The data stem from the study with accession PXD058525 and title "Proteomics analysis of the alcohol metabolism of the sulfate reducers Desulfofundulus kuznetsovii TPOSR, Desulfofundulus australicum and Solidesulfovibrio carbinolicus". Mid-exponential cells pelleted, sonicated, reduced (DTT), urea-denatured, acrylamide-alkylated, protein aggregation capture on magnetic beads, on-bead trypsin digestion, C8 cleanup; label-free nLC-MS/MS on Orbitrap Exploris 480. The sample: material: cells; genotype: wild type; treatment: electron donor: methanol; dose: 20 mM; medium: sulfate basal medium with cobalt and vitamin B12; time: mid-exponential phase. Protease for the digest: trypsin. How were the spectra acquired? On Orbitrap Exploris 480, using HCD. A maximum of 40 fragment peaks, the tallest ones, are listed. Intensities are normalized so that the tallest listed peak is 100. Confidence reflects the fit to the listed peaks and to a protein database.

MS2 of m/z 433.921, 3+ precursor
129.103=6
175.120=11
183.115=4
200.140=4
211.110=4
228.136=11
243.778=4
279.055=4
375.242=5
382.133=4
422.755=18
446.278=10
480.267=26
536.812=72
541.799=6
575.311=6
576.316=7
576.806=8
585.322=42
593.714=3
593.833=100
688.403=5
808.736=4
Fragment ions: 175.120: y1 | 200.140: a2 | 211.110: b2-NH3 | 228.136: b2 | 375.242: y3 | 422.755: y7^2+ | 446.278: y4 | 480.267: y8^2+ | 536.812: y9^2+ | 575.311: y5 | 585.322: y10-NH3^2+ | 593.833: y10^2+ | 688.403: y6
Candidate: LNLDRIEASLR
Certainty: 0.99
Molecular formula: C55H98N18O18
Share of listed intensity explained: 87%
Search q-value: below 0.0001
Measured neutral mass: 1298.741 Da
Residues whose order the peaks leave open: S9-L10